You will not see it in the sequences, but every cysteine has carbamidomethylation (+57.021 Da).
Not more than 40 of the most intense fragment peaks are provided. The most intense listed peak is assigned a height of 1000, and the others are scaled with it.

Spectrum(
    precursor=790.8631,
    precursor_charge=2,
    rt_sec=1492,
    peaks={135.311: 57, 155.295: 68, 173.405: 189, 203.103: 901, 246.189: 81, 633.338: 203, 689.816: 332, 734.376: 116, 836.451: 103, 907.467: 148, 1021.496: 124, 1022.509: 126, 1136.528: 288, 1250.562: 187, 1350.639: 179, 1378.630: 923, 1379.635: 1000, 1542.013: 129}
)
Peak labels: 203.103 [y2]; 633.338 [b5]; 689.816 [b12++]; 734.376 [b6]; 1021.496 [b9]; 1136.528 [b10]; 1250.562 [b11]; 1350.639 [a12]; 1378.630 [b12]; 1379.635 [b12 13C]
Putative peptide: RTEVFTTADDNQPS 90%
Modified residues: none | Calculated mass: 1579.7114 Da | Intensity explained: 83% | Bond coverage: 6 of 13 | From protein: Chaperone protein DnaK (dnaK, A0A0D8FY77) | Cleavage: one end was not made by the enzyme

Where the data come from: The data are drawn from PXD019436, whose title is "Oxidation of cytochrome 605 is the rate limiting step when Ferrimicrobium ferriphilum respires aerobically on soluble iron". Species sampled: Ferrimicrobium acidiphilum DSM 19497. Conditions of this sample: strain: DSM 19497; material: cells. The peptides result from digestion with trypsin. Instrument used: Orbitrap Fusion. Fragmentation used: HCD.